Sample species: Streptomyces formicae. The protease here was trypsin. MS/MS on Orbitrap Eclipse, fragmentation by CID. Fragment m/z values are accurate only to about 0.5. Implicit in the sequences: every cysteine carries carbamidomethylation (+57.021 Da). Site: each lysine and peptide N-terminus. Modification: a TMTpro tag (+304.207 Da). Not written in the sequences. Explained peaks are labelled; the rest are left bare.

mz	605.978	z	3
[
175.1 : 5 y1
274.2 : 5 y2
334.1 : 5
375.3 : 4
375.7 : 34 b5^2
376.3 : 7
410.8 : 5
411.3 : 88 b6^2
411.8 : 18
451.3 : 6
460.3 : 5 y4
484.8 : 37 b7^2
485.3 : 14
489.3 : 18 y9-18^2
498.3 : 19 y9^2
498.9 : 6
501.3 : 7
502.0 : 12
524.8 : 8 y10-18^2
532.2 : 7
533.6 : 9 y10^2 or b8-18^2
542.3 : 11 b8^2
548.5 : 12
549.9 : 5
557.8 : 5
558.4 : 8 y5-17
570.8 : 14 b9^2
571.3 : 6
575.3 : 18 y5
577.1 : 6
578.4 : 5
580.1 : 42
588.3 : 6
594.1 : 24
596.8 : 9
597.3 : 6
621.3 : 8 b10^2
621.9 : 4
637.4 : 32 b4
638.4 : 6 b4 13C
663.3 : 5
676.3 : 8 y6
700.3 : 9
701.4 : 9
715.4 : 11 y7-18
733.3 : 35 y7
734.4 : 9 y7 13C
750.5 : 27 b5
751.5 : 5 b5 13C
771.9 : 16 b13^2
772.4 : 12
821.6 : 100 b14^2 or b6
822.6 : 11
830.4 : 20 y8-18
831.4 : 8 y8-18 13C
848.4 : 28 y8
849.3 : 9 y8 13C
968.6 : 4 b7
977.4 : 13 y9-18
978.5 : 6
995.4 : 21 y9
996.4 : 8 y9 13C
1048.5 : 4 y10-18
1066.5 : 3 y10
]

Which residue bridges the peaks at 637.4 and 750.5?
Between the peaks lies a gap of 113.1, matching leucine or isoleucine (L/I), for which the residue mass is 113.1.

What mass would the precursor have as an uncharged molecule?
It comes to 1814.912 Da, via (m/z − 1.00728) × 3.

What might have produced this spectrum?
FGGALAFDGTDDAVR
How sure: firm
Other contenders: none

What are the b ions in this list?
b4, b5, b6, b7, b8, b9, b10 and b13.

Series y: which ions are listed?
y1, y2, y4, y5, y6, y7, y8, y9 and y10.

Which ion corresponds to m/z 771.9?
Peak at m/z 771.9, assigned b13^2: the first 13 residues (FGGALAFDGTDDA), charge 2+.